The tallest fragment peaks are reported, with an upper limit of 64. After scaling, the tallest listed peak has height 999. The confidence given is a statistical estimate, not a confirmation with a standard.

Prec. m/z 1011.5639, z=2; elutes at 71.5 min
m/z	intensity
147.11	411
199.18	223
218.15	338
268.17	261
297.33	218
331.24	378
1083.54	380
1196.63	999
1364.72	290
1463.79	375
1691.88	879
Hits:
1. ILGAAAEEGRDLPAVVELAK (prob. 0.90)
Modifications: none
Molecular formula: C89H152N24O29
Cleavages seen: 7 of 19
Ions assigned: y1 (147.11), a2 (199.18), y2 (218.15), internal-PAV (268.17), y3 (331.24), b11 (1083.54), b12 (1196.63), b14 (1364.72), b15 (1463.79)

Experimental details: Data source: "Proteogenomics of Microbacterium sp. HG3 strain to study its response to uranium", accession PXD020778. The analysed material came from Microbacterium sp. Sample details: strain: HG3. Digestion enzyme: trypsin. Measurements were performed with Q Exactive HF as the instrument.